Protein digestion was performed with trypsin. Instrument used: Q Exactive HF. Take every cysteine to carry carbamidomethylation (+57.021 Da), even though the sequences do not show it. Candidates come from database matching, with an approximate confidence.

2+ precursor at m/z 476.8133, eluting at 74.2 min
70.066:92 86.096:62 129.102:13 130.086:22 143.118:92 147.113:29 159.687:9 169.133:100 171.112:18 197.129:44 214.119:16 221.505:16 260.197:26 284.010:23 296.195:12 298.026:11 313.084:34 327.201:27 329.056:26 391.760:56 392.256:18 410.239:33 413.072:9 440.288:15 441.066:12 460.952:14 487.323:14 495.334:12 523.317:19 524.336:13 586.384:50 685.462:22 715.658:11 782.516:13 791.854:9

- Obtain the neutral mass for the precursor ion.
  Neutral mass: 951.612 Da; formula: (m/z − 1.00728) × 2.

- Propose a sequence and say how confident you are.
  {"GLPVVNLLK": "firm, 99%"}

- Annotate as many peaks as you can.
  169.133 int. PV-CO
70.066 immonium P
143.118 a2
86.096 immonium L/I
391.760 y7^2
586.384 y5
197.129 int. PV
410.239 int. PVVN
147.113 y1
327.201 int. VNL
260.197 y2
130.086 y1-NH3
685.462 y6
171.112 b2
214.119 int. VN
440.288 int. VNLL
487.323 y4
129.102 y1-H2O
782.516 y7
296.195 int. PVV

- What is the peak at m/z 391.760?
  That's y7^2 at m/z 391.760, in other words the last 7 residues (PVVNLLK), charge 2+.

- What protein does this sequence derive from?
  DNA gyrase subunit A (gyrA, P72524, Streptococcus pneumoniae), residues 580 to 588.